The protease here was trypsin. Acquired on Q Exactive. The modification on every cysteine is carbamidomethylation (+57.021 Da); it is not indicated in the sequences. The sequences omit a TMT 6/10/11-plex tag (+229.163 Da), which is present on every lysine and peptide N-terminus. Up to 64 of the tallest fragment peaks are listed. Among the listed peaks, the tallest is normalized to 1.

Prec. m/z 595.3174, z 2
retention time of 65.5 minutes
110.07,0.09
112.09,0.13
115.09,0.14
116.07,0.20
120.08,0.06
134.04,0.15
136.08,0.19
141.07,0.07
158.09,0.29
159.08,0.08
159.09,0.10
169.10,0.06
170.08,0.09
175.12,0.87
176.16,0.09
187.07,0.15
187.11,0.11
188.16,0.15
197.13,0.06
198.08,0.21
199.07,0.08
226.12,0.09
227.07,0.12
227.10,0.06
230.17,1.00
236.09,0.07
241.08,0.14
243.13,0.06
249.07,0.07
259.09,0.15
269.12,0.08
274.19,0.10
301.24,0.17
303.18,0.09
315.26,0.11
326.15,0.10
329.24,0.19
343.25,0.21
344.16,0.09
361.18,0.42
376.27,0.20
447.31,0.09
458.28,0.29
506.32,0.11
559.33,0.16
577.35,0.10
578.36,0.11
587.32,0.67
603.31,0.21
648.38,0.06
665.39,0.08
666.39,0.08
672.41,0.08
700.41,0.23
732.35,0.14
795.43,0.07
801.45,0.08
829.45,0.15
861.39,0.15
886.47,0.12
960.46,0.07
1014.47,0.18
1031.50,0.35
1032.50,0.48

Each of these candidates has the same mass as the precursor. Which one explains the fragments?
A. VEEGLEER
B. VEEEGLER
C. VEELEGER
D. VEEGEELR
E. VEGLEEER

Answer C: VEELEGER. The number of matched b and y ions is 8 for A, 8 for B, 11 for C, 7 for D and 6 for E.

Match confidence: 99%
Fragment assignments: 230.17 = whole tag | 175.12 = y1 | 587.32 = b3 | 361.18 = y3 | 458.28 = b2 | 158.09 = y1-NH3 | 700.41 = b4 | 603.31 = y5 | 329.24 = b1 | 301.24 = a1 | 559.33 = a3 | 829.45 = b5 | 861.39 = y7 | 732.35 = y6 | 112.09 = immonium R-NH3 | 886.47 = b6 | 344.16 = y3-NH3 | 672.41 = a4 | 801.45 = a5